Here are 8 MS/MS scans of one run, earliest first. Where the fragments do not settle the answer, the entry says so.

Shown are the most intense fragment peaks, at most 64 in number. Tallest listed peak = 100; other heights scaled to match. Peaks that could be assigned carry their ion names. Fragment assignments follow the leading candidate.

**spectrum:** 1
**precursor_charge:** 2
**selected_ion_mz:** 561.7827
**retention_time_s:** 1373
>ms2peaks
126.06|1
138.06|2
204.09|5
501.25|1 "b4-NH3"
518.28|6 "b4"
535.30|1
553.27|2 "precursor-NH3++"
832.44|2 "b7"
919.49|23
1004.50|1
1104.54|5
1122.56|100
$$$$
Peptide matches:
1. RVFDKEGNGT: 0.60

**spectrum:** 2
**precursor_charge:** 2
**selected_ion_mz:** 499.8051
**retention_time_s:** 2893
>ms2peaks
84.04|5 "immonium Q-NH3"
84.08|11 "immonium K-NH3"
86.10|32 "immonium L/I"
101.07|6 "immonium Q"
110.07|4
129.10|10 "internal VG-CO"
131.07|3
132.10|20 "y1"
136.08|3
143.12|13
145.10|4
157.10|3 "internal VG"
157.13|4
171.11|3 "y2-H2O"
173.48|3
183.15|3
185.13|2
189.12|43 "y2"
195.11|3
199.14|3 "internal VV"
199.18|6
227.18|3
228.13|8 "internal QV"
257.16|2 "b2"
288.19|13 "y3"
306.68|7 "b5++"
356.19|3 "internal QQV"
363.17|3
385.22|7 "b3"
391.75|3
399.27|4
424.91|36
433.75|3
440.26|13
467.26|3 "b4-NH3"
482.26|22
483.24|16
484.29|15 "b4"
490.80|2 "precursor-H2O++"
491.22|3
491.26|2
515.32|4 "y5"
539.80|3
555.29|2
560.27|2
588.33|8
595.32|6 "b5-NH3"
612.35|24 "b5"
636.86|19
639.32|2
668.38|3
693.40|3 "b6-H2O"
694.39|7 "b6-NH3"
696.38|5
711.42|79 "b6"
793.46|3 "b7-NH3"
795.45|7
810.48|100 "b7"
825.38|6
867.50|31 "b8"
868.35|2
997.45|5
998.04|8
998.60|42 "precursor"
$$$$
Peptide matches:
1. KQQVQVVGL: 0.99
Explained intensity: 68%
Backbone bonds with an ion: 7 of 8

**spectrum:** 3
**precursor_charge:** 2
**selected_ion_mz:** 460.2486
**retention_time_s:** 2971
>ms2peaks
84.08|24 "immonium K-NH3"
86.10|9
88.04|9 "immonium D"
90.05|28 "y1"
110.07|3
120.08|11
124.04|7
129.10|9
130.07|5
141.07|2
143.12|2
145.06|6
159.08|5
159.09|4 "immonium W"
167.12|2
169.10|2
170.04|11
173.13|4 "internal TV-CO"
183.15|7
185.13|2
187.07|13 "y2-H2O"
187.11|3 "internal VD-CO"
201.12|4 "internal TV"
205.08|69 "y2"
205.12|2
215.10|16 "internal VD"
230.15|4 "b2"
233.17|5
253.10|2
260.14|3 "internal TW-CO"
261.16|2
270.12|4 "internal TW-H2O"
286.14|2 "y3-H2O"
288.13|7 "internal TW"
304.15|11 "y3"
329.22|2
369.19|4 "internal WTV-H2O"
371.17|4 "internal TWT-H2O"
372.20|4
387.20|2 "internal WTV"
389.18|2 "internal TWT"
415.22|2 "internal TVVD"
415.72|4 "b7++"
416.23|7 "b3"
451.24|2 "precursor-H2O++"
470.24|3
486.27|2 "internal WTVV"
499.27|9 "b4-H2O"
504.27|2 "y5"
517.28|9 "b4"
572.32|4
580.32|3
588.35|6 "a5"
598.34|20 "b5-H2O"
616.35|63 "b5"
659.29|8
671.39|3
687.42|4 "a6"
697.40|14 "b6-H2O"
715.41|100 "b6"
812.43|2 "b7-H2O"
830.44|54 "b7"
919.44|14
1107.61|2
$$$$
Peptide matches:
1. KTWTVVDA: 0.99
Explained intensity: 79%
Backbone bonds with an ion: 6 of 7

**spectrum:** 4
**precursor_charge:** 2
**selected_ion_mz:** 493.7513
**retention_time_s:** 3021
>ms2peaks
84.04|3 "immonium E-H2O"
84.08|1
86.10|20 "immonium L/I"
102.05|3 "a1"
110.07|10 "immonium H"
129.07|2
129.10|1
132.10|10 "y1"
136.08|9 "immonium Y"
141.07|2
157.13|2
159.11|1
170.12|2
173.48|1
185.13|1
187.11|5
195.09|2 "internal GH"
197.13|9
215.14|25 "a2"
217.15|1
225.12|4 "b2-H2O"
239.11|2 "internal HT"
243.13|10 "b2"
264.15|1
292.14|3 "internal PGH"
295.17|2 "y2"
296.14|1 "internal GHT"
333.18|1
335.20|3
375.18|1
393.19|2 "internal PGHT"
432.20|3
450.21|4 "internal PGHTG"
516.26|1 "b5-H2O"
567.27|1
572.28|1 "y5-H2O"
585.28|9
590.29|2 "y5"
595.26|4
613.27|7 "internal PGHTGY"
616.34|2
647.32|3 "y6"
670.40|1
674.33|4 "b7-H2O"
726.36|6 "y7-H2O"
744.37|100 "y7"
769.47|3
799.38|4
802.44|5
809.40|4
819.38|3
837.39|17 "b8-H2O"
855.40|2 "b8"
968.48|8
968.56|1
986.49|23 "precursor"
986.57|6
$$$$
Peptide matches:
1. ELPGHTGYL: 0.99
Explained intensity: 76%
Backbone bonds with an ion: 5 of 8

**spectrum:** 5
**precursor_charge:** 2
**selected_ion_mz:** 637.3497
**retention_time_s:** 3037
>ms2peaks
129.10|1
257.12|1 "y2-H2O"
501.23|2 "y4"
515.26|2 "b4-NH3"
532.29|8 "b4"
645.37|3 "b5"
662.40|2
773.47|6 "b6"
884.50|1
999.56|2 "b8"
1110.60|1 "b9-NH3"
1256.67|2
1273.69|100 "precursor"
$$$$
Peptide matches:
1. RLFDIKPEQQ: 0.90
Explained intensity: 95%
Backbone bonds with an ion: 4 of 9

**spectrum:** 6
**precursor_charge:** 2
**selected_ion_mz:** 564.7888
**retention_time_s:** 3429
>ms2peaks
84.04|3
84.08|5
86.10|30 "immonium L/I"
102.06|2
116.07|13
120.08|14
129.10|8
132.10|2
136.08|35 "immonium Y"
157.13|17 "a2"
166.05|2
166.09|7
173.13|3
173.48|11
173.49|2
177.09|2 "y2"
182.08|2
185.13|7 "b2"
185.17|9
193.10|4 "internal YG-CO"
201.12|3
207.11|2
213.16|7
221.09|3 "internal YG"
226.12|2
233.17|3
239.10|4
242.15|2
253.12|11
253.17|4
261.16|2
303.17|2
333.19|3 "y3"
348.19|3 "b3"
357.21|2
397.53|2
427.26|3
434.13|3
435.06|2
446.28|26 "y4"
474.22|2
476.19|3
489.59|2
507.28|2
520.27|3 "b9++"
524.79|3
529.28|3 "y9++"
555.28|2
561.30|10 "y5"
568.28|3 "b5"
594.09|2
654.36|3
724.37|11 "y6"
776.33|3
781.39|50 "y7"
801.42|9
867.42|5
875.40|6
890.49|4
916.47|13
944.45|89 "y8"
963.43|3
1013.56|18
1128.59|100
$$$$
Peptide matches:
1. ALYGYDIRSA: 0.99
Explained intensity: 49%
Backbone bonds with an ion: 9 of 9

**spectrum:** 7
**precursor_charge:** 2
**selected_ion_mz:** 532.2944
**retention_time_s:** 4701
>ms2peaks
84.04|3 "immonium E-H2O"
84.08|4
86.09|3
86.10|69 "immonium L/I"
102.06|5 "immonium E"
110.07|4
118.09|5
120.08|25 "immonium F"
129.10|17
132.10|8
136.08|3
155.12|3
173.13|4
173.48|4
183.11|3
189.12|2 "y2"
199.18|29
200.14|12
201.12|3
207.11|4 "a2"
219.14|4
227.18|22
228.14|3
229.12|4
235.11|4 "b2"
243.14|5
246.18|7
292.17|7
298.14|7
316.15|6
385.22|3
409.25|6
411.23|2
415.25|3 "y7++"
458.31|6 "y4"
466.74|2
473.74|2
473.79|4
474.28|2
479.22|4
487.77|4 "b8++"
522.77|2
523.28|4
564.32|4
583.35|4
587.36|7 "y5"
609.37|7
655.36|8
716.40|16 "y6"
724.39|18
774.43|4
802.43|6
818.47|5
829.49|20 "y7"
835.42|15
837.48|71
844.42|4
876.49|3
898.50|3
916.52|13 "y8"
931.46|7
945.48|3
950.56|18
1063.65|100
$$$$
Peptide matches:
1. FSLEELRVA: 0.99
Explained intensity: 28%
Backbone bonds with an ion: 7 of 8
Likely also present: ILIDSIYKV, 2+, precursor 532.33. Ions: y1 at 118.09, b2 at 227.18, y2 at 246.18, y3 at 409.25, y5 at 609.37, y6 at 724.39, b7 at 818.47, y7 at 837.48, y8 at 950.56

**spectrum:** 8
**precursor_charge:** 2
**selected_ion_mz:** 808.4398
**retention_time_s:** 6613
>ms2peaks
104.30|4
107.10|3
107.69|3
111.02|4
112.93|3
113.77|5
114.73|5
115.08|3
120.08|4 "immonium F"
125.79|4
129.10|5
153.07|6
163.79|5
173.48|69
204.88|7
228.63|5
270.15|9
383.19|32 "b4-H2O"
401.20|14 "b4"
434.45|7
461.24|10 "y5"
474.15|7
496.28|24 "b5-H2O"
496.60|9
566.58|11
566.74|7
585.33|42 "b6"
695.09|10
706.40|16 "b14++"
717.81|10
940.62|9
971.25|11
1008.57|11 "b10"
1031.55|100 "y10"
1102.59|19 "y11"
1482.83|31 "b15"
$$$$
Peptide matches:
1. (ac)-ASLSLAPVNIFKAGAD: 0.90
Explained intensity: 58%
Backbone bonds with an ion: 7 of 15

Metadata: Organism: Homo sapiens. Conditions of this sample: run type: fraction series; strain: SK-N-MC expressing HLA-A*02:01; material: cells; health: Ewing sarcoma; treatment: untreated; extract: HLA class I peptides (bb7.2 immunoprecipitation); fraction: 8. These are peptides measured without any protease digest. The spectra were recorded on Orbitrap Fusion.